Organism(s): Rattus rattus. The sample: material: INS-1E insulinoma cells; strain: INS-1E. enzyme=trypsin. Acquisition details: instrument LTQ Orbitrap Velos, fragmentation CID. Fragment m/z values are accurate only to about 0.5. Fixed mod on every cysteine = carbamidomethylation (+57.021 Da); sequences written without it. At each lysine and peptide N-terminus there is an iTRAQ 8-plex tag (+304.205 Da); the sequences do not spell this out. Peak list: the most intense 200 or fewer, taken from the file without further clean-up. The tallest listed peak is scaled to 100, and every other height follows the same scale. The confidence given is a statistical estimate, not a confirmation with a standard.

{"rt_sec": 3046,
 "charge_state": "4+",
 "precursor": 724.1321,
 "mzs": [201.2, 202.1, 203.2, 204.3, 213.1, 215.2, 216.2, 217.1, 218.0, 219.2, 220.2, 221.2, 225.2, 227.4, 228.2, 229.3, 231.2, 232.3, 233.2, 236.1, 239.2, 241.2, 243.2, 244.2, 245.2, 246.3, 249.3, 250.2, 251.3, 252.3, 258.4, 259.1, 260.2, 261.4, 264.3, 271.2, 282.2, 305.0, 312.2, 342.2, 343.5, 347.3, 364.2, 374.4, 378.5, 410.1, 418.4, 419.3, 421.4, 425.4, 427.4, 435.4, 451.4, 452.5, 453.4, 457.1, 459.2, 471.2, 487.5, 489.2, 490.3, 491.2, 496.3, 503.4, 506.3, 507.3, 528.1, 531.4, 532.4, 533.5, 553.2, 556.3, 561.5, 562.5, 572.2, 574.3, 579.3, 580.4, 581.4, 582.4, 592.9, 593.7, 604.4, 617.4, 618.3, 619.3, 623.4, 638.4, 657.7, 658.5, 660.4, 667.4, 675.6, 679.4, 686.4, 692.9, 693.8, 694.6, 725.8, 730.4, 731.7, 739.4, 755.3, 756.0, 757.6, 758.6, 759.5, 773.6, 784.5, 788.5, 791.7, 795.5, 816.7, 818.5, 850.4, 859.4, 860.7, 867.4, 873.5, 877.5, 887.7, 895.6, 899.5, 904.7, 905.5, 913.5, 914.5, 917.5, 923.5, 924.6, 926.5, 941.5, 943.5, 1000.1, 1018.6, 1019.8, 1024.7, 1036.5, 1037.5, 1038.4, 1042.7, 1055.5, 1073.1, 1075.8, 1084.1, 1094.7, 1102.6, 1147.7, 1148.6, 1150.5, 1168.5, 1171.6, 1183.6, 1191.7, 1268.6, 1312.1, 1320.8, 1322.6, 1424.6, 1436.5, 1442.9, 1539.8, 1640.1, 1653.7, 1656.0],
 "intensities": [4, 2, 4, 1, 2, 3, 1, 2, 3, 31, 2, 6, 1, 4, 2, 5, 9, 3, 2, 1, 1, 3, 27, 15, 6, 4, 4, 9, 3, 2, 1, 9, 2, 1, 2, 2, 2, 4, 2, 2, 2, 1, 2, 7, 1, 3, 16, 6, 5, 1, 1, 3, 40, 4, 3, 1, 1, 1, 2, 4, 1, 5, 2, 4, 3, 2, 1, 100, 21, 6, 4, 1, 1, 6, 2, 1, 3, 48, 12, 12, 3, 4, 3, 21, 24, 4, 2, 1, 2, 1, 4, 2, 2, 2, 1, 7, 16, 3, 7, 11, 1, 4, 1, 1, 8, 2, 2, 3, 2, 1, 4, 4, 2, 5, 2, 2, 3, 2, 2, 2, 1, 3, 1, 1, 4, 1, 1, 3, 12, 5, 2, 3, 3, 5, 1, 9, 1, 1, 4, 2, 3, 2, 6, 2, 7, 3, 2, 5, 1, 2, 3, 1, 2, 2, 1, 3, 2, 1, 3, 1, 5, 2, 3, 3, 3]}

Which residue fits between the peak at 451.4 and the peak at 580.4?
With a residue mass of 129.0, glutamate (E) matches the gap of 129.0.

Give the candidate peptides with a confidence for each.
LIPEM[Oxidation]DQIFTDVEM[Oxidation]TTLEK (0.99)

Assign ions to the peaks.
b1 (418.4) | b1 isotope (419.3) | y1 (451.4) | y1 isotope (452.5) | b2 (531.4) | b2 isotope (532.4) | y2-H2O (562.5) | y2 (580.4) | y2 isotope (581.4) | y9^2+ or y3 (693.8) | b4 (757.6) | b4 isotope (758.6) | y5 (895.6) | b14^2+ (1000.1) | b6 (1019.8) | y6 (1042.7) | b7 (1147.7) | b7 isotope (1148.6)

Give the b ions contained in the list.
b1, b2, b4, b6, b7 and b14.

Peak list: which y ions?
y1, y2, y5 and y6.